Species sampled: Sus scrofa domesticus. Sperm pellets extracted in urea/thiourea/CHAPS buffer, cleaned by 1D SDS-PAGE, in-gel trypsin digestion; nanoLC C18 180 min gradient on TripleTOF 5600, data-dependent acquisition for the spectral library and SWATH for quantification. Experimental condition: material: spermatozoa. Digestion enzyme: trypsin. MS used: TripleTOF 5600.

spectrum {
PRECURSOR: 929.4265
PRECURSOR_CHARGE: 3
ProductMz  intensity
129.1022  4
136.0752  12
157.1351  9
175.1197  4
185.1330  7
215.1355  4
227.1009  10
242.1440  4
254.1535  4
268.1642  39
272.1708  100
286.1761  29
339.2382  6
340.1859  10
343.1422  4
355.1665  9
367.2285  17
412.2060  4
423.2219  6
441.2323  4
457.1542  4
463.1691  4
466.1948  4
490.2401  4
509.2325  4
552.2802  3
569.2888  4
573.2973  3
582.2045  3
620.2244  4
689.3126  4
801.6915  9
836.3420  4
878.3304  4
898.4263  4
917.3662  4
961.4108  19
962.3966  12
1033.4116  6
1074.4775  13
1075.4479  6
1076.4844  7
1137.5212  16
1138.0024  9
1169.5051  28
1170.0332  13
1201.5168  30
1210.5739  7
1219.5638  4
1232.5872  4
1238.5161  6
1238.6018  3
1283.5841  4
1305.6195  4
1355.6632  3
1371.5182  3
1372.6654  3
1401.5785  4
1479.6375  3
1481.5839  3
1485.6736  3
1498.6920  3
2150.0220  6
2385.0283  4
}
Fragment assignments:
m/z 175.1197: y1+ +R
m/z 272.1708: y2+ +P
m/z 689.3126: y6+
m/z 836.3420: y7+ +M(+15.99)
m/z 917.3662: y15++
m/z 1201.5168: y20++
m/z 286.1761: b3+ +ALT
m/z 2385.0283: y20-NH3+
m/z 268.1642: b3-H2O+
m/z 367.2285: b4-H2O+
m/z 1076.4844: b19-NH3++
m/z 157.1351: a2+
m/z 227.1009: int(PE)
m/z 340.1859: int(PEL)
m/z 441.2323: int(PELT)
First choice: ALTVPELTQQM(+15.99)FDSKNMM(+15.99)AAC(+57.02)DPR
Match confidence: possible
Could also be: ALTVPELTQQMFDSKNM(+15.99)M(+15.99)AAC(+57.02)DPR - possible
These differ only in where the modification sits.
Precursor neutral mass: 2785.258 Da